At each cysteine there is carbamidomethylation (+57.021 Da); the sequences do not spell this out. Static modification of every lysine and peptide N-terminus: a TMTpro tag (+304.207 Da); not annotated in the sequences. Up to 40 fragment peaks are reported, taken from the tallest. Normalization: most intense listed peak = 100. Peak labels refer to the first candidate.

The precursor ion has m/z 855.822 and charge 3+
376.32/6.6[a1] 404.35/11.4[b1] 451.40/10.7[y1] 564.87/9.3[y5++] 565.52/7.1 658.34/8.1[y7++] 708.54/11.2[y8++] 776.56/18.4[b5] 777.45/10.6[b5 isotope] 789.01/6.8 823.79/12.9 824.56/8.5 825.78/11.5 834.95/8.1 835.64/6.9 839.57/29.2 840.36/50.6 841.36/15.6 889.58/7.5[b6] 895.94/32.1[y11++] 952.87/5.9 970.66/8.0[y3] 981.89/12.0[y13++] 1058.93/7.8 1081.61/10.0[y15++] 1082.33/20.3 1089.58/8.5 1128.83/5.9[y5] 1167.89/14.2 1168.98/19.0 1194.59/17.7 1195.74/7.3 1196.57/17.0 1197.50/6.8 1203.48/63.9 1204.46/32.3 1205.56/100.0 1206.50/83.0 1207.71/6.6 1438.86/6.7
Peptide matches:
- VTVGDITCTGEGTSKK | almost certain
Chemical formula: C91[13C]21H192N22[15N]6O36S | Calculated mass: 2564.4301 Da | Bond coverage: 9 of 15 | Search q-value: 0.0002 | Protein's organism: Homo sapiens | Neutral mass: 2564.444 Da | Stretches of unproven order: T2-V3, G4-D5, T7-C8, G10-E11, G12-T13, S14-K15

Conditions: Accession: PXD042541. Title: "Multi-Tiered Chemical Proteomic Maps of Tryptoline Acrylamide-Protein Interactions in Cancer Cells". The sample originates from Homo sapiens. Protease: trypsin. Peptides were fragmented with CID. Fragment masses are of low resolution, good to about 0.5 m/z.